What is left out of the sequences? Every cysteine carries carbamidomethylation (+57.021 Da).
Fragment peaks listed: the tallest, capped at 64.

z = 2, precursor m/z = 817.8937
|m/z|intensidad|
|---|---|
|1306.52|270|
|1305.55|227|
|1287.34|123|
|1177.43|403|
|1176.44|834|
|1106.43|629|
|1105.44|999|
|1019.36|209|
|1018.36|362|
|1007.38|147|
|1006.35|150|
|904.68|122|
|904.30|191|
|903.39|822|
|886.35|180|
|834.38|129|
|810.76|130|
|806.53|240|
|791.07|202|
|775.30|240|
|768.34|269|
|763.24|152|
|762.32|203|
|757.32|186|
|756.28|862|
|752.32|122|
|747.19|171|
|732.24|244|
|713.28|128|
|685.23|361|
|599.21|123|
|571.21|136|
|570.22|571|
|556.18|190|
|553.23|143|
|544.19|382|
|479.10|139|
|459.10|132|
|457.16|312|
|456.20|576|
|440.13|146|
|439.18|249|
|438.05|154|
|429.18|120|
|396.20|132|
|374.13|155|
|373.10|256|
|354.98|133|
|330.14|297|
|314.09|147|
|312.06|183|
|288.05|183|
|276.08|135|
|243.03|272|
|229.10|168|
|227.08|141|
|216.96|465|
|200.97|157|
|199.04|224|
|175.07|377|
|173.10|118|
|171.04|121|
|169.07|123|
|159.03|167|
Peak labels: 159.03 -> W immonium, 175.07 -> y1, 199.04 -> b2-18, 216.96 -> b2, 288.05 -> y2, 312.06 -> b3-18, 330.14 -> b3, 439.18 -> y4-17, 456.20 -> y4, 459.10 -> b4, 553.23 -> y5-17 or y9^2, 570.22 -> y5, 571.21 -> y5 isotope, 599.21 -> b6-18, 732.24 -> b7, 756.28 -> y6, 757.32 -> y6 isotope, 886.35 -> y7-17, 903.39 -> y7, 904.30 -> y7 isotope, 1018.36 -> y8, 1019.36 -> y8 isotope, 1105.44 -> y9, 1106.43 -> y9 isotope, 1176.44 -> y10, 1177.43 -> y10 isotope, 1305.55 -> y11
Proposed peptides:
- TDLEASDFWNPAIR (prob. 0.99)
Share of listed intensity explained: 60%
Backbone bonds with an ion: 11 of 13
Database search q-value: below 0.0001
Source protein: DUF1822 domain-containing protein (Tery_4960, Q10V50)
Location: 58-71
Species: Trichodesmium erythraeum
Precursor neutral mass: 1633.773 Da

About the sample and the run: Sample source (organism): Trichodesmium erythraeum IMS101. The protease here was trypsin. The experiment used Orbitrap Fusion as its mass spectrometer. Fragments were measured at unit resolution, so match them within 0.5 m/z.